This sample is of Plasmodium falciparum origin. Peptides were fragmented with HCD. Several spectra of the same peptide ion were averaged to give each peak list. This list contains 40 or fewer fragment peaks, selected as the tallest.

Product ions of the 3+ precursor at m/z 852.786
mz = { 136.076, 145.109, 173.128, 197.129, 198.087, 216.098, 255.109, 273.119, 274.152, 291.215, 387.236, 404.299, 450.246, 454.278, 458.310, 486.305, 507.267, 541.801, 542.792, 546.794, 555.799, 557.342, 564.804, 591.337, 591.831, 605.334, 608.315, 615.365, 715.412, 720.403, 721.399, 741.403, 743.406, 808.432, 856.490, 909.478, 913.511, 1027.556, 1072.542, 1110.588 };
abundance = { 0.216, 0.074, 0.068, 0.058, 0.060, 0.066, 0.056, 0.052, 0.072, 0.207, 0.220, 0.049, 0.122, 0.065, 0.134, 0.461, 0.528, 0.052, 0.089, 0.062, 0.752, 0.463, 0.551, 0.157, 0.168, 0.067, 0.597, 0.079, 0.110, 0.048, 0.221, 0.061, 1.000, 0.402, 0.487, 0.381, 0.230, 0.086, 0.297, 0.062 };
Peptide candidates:
1) [iTRAQ4plex]-ELVAGEIGNTVGSIYTSLTGFQR 0.99
Calculated mass: 2555.3353 Da
Share of listed intensity explained: 72%
Bonds covered: 15 of 22
Order taken from the database: G5-E6, T10-I14, F21-R23
Explained peaks:
743.406 b6
608.315 y5
507.267 y4
856.490 b7
557.342 b4
486.305 b3
808.432 y7
909.478 y8
1072.542 y9
913.511 b8
721.399 y6
387.236 b2
136.076 imm Y
458.310 a3
450.246 y3
715.412 a6
1027.556 b9
145.109 cleaved tag
274.152 b1
216.098 internal NT
1110.588 b10-H2O
198.087 internal NT-H2O
255.109 internal GNT-H2O
273.119 internal GNT